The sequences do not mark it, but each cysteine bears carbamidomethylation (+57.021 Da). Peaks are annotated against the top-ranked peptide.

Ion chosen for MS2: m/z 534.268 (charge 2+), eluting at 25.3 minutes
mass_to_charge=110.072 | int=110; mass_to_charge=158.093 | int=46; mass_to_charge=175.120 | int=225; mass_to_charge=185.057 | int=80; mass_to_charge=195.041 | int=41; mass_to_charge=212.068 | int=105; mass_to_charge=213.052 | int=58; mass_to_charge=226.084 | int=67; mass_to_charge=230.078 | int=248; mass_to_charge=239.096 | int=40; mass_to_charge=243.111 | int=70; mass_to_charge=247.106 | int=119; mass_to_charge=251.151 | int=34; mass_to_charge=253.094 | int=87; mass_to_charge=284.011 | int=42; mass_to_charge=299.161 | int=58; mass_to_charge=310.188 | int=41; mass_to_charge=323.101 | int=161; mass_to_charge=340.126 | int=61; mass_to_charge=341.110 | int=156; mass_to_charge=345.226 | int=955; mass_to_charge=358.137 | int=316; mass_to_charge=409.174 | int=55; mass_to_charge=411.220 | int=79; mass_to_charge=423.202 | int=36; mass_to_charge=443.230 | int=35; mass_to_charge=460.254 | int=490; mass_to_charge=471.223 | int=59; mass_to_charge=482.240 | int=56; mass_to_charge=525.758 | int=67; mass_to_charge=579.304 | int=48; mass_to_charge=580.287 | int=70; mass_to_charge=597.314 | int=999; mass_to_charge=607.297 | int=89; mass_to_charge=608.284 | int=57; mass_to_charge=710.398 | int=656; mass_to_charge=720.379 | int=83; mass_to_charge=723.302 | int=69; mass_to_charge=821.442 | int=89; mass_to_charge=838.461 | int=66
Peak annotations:
  175.120 y1
  345.226 y3
  460.254 y4
  597.314 y5
  299.161 y5 2+
  710.398 y6
  838.461 y7
  230.078 b2
  358.137 b3
  471.223 b4
  608.284 b5
  158.093 y1-NH3
  443.230 y4-NH3
  579.304 y5-H2O
  580.287 y5-NH3
  411.220 y7-NH3 2+
  212.068 b2-H2O
  213.052 b2-NH3
  340.126 b3-H2O
  341.110 b3-NH3
  525.758 precursor-NH3 2+
  243.111 internal-NQ
  251.151 internal-LH
  253.094 internal-HD
  423.202 internal-LHDG
  110.072 imm(H)
Call: DNQLHDGLR
Conf.: secure
Lower-ranked matches: none in contention
Formula: C43H70N16O16
Calculated mass: 1066.5156 Da
Bonds covered: 6 of 8
From protein: Biorientation of chromosomes in cell division protein 1-like 2 (BOD1L2, Q8IYS8)
Residues: 95-103
Taxon: Homo sapiens
Neutral mass: 1066.521 Da

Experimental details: Origin (species): Homo sapiens. The fragmentation method was HCD.